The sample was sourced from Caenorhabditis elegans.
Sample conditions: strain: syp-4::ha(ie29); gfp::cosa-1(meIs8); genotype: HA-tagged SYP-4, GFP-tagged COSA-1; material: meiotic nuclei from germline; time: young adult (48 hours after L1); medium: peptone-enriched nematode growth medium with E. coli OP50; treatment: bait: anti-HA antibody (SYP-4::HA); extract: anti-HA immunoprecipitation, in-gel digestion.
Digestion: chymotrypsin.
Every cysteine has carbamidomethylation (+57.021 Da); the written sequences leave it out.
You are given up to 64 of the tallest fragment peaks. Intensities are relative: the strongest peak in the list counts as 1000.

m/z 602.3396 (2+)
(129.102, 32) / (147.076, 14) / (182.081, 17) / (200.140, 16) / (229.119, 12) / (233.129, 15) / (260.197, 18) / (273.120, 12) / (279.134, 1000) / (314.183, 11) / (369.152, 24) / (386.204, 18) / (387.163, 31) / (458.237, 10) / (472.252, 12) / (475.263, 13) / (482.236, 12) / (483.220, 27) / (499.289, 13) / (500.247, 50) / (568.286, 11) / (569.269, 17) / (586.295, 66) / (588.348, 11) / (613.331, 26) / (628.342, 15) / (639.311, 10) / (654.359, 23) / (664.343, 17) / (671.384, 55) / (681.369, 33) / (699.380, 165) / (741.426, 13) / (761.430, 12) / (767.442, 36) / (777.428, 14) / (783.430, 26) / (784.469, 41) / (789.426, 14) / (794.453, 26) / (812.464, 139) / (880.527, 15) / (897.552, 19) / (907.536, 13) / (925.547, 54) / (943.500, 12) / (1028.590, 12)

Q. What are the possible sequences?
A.
1. AKNGSQIIIPY (very high)

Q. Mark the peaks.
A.
ion	m/z
y1	182.081
b2	200.140
internal-GSQ	273.120
y2	279.134
b3	314.183
internal-GSQI	386.204
internal-NGSQ	387.163
b5	458.237
b6-H2O	568.286
b6-NH3	569.269
b6	586.295
a7	671.384
b7-H2O	681.369
b7	699.380
a8	784.469
b8-H2O	794.453
b8	812.464
a9	897.552
b9-H2O	907.536
b9	925.547